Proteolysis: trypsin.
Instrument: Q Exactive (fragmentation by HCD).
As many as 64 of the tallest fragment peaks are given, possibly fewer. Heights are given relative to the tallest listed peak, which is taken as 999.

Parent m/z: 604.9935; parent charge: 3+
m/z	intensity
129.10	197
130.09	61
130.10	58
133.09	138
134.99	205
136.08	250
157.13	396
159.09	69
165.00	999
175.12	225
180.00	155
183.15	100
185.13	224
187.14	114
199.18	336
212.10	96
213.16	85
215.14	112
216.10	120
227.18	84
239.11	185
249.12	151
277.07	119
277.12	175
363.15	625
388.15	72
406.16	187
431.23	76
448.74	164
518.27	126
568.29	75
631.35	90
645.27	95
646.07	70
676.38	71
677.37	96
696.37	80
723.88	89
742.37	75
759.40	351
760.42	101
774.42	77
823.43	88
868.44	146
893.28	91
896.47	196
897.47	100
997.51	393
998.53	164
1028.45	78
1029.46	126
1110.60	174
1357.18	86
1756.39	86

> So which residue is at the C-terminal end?
The residue is arginine (R).

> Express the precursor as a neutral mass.
The value is 1811.959 Da, the product of (m/z − 1.00728) and 3.

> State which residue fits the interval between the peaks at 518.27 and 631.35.
The step is 113.08; leucine or isoleucine (L/I) has residue mass 113.08 and matches it.

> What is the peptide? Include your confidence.
LAFEELLTHQLSQQR
Confidence: confident, 99%

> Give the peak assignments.
157.13 (a2); 997.51 (y8); 759.40 (y6); 175.12 (y1); 185.13 (b2); 896.47 (y7); 406.16 (FEE internal); 1110.60 (y9); 448.74 (y7++); 518.27 (y4); 631.35 (y5); 742.37 (y6-NH3)

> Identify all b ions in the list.
b2.